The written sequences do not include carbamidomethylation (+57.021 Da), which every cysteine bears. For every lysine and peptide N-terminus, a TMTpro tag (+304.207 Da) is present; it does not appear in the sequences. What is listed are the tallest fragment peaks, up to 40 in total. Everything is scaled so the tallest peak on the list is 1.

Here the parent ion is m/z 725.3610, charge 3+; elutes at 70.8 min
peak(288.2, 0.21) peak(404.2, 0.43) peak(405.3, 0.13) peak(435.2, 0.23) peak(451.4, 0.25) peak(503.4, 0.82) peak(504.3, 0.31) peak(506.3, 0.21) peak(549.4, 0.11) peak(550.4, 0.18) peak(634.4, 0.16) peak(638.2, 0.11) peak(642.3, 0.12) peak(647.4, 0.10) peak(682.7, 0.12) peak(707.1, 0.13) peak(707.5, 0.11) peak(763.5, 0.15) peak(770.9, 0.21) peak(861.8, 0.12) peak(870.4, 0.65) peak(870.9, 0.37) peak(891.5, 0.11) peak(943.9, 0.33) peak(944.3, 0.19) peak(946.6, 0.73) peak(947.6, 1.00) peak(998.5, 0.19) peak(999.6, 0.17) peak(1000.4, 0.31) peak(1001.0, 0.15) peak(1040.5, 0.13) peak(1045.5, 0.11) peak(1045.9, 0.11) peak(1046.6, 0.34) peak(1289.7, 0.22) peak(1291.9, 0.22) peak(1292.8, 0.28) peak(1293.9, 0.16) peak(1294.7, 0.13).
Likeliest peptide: LASAYDDGGEQEQAFLR, 0.99
Chemical formula: C88[13C]7H145N23[15N]2O33; Backbone bonds with an ion: 11 of 16; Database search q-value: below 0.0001; Order taken from the database: L1-A4, G9-E10
What each peak is:
870.4 → b14++
943.9 → b15++
1000.4 → b16++
435.2 → y3
506.3 → y4
288.2 → y2
770.9 → b12++
634.4 → y5
763.5 → y6
1040.5 → b7
682.7 → y12++
642.3 → b10++
549.4 → b8++
891.5 → y7
647.4 → b4

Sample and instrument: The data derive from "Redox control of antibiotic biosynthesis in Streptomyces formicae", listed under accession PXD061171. Organism: Streptomyces formicae. Sample details: material: whole-cell biomass; medium: SFM agar; time: 5 days growth. Protease: trypsin. Instrument and fragmentation method: Orbitrap Eclipse, CID. The fragment scans are low resolution (about ±0.5 m/z).